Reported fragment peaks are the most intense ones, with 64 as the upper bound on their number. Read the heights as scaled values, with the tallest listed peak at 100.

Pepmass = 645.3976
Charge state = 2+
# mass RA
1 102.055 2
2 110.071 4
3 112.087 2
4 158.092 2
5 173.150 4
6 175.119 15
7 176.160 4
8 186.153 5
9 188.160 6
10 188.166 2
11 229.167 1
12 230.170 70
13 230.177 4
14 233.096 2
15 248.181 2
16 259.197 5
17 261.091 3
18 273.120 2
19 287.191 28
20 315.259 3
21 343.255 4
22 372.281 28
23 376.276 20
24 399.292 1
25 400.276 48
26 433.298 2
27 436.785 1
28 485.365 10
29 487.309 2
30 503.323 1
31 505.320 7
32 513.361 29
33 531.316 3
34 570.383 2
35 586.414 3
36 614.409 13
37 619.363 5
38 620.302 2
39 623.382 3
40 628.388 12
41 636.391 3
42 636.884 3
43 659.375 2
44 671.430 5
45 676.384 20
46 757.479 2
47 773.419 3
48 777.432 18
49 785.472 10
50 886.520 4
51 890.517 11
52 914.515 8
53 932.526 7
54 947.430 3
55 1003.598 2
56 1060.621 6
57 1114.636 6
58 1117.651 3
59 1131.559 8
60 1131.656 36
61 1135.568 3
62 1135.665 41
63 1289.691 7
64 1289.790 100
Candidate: [+229.1629]-GLLTGNEK[+229.1629]
Estimated probability: 0.90
Also possible: [+229.1629]-GILTGNEK[+229.1629] 0.05
Mass alone cannot separate the I and L versions.
Matched intensity: 68%
Peak annotations for the first candidate:
1289.79	precursor
230.17	tag ion
400.28	b2
513.36	b3
372.28	a2
287.19	b1
376.28	y1
676.38	y4
777.43	y5
614.41	b4
890.52	y6
485.37	a3
785.47	b6
914.52	b7
505.32	y2
619.36	y3
671.43	b5
259.20	a1
886.52	a7
586.41	a4
636.88	precursor-NH3++
636.39	precursor-H2O++
757.48	a6
1003.60	y7
102.06	imm E
273.12	internal-TGN
487.31	y2-H2O

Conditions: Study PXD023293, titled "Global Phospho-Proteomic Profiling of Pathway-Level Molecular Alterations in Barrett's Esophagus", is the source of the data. The sample was obtained from Homo sapiens. Experimental condition: material: esophageal biopsy; multiplexed: Barrett's esophagus, paired adjacent normal and non-Barrett's control biopsies. The proteins were cleaved with trypsin. The instrument was Q Exactive HF-X. Peaks come from MaxQuant's processed lists, in which most multiply charged fragments are given as 1+.